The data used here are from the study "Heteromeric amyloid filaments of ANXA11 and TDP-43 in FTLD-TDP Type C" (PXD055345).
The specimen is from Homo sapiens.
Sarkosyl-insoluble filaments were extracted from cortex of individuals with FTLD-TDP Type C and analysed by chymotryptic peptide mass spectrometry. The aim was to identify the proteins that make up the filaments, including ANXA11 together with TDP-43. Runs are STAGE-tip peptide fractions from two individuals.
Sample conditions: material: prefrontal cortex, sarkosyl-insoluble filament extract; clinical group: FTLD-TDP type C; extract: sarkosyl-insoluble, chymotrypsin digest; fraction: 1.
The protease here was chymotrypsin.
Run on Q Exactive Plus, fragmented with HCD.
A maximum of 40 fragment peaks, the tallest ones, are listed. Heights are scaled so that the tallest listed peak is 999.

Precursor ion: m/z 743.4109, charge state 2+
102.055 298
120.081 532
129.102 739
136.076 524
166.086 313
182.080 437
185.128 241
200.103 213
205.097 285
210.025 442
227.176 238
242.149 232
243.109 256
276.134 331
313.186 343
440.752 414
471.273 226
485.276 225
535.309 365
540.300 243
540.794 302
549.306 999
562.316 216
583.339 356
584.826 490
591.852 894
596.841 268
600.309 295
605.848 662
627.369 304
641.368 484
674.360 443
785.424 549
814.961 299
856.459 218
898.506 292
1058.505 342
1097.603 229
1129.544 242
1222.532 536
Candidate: GVRGTEGKIQAIAW (confidence 98%)
Mods: none; Chemical formula: C66H108N20O19; Calculated monoisotopic mass: 1484.8100 Da; Explained intensity: 48%; Bond coverage: 6 of 13; Species: Homo sapiens; Observed mass: 1484.807 Da; Order not shown by the fragments: G1-E6, G7-K8, Q10-A11
Annotated peaks: imm. E 102.055; a2 129.102; AI internal 185.128; QA internal 200.103; y1 205.097; IQ internal 242.149; y2 276.134; IQA internal 313.186; b9-H2O 2+ 440.752; b11-H2O 2+ 540.300; b11-NH3 2+ 540.794; b11 2+ 549.306; b12-H2O 2+ 596.841; b6 600.309; b12 2+ 605.848; b13 2+ 641.368; b8 785.424; b9 898.506; b11 1097.603